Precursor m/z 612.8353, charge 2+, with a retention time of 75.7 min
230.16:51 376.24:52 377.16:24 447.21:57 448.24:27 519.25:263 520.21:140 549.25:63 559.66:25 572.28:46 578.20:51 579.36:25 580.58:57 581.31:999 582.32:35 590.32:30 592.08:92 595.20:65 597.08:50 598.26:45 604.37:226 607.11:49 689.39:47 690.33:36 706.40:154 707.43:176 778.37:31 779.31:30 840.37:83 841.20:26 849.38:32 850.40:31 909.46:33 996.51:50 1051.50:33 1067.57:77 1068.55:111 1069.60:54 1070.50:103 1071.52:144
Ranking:
  (tmt)-SSDQMAK(tmt) (prob. 95%)
Modified residues: a TMT 6/10/11-plex tag on the N-terminus and a TMT 6/10/11-plex tag on K7; Theoretical neutral mass: 1223.6586 Da; Precursor error: -2.1 ppm; Explained intensity: 18%; Backbone bonds with an ion: 4 of 6; Source protein: Carbonic anhydrase 3 (Ca3, P14141); Protein positions: 218-224; Taxon: Rattus norvegicus; Observed mass: 1223.656 Da; Peptide ends: one end was not made by the enzyme; Order not fixed by the main ion series: S1-D3
Identified fragments:
447.21 y2
519.25 b3
578.20 y3
579.36 y3 isotope
689.39 y4-NH3
706.40 y4
778.37 b5
849.38 b6

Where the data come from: The sample originates from Rattus norvegicus. Liver homogenised, or plasma depleted of six abundant proteins; SDS denaturation, TCEP/iodoacetamide, acetone precipitation, trypsin/LysC digest, TMT labelling, high-pH reversed-phase fractionation into 8 fractions; nanoLC C18 75 cm, Orbitrap Fusion Lumos SPS-MS3. Experimental condition: strain: Han Wistar (RjHan:WI); time: 12 weeks on diet; diet: CDAA and CSAA animals mixed in one TMT plex. Proteins were cut into peptides with trypsin. Measured on Orbitrap Fusion Lumos (CID). Fragment tolerance: 0.5 m/z.